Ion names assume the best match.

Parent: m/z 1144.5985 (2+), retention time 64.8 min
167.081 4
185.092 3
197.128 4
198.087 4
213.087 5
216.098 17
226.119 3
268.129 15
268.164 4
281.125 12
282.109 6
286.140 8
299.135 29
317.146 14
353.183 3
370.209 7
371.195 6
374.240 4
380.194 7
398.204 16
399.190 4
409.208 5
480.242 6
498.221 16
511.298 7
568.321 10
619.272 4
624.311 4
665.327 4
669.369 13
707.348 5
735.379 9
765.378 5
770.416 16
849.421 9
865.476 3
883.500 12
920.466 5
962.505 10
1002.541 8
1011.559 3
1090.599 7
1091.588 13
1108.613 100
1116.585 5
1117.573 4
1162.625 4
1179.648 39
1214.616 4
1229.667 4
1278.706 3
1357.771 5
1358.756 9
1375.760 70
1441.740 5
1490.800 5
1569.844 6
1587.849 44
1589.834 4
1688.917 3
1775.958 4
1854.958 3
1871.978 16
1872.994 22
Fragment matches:
  374.240 y3
  511.298 y4
  568.321 y5
  669.369 y6
  770.416 y7
  883.500 y8
  1011.559 y9
  1108.613 y10
  1179.648 y11
  1375.760 y13
  1490.800 y14
  1587.849 y15
  1872.994 y18
  216.098 b2
  317.146 b3
  1090.599 y10-H2O
  1091.588 y10-NH3
  1162.625 y11-NH3
  1357.771 y13-H2O
  1358.756 y13-NH3
  1569.844 y15-H2O
  1854.958 y18-H2O
  198.087 b2-H2O
  299.135 b3-H2O
  398.204 b4-H2O
  399.190 b4-NH3
  167.081 internal PS-H2O
  185.092 internal PS
  197.128 internal VP
  213.087 internal PD
  226.119 internal PQ
  268.129 internal PST-H2O
  268.164 internal PVA
  286.140 internal PST
  409.208 internal PDPV
  480.242 internal PDPVA
  498.221 internal PSTPD
Candidates:
  QSTVPSTPDPVAPQLTTGHNLK | 99%
Mods: none | Precursor mass error: +0.7 ppm | Share of listed intensity explained: 77% | Bond coverage: 15 of 21 | Order not fixed by the main ion series: Q1-S2, P5-T7, P10-V11, N20-K22

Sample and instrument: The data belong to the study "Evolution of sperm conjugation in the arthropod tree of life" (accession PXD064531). The sample: organism: Cuerna striata; material: spermatostyles (pooled from several males); extract: SDS-PAGE gel slice, in-gel tryptic digest; fraction: gel slice 2. Digestion of the proteins employed trypsin. These spectra were measured on Orbitrap Fusion Lumos.